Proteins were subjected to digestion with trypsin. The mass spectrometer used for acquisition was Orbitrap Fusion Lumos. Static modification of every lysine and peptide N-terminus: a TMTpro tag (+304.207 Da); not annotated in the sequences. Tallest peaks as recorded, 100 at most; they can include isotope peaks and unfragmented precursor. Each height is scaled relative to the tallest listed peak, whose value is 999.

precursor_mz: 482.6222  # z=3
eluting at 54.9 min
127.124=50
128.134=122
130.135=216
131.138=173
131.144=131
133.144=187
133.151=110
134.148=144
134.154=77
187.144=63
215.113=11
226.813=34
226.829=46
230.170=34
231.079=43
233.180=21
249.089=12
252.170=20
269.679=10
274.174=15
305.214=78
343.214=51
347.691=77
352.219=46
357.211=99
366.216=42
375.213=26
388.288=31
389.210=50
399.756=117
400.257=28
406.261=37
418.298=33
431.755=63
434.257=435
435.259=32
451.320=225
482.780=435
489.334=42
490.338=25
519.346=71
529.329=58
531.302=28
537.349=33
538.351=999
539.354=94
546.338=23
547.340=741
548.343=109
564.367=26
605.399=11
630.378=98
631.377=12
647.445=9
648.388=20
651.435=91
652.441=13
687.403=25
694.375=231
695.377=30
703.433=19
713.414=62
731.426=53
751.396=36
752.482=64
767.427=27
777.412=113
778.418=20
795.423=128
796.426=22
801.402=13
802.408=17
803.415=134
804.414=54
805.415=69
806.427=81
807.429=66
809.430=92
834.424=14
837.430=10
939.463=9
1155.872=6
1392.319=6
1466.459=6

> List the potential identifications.
ELM(+15.99)TISK
Estimated probability: 99%

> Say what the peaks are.
127.124,reporter
128.134,reporter
130.135,reporter
131.138,reporter
131.144,reporter
133.144,reporter
133.151,reporter
134.148,reporter
134.154,reporter
231.079,internal-M(+15.99)T-H2O
249.089,internal-M(+15.99)T
269.679,y2²⁺
305.214,cleaved tag
406.261,a1
434.257,b1
435.259,b1+i
451.320,y1
519.346,a2
529.329,b2-H2O
538.351,y2
539.354,y2+i
547.340,b2
548.343,b2+i
630.378,b3-CH4SO
631.377,b3-CH4SO+i
651.435,y3
652.441,y3+i
694.375,b3
695.377,b3+i
731.426,b4-CH4SO
752.482,y4
767.427,a4
777.412,b4-H2O
778.418,b4-H2O+i
795.423,b4
796.426,b4+i

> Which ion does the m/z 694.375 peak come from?
Peak m/z 694.375 -> b3: the first 3 residues (ELM), charge 1+.

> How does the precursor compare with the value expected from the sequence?
Theoretical m/z = 482.6225, thus error = -0.6 ppm.

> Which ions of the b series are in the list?
b1, b2, b3 and b4.

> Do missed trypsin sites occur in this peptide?
Zero.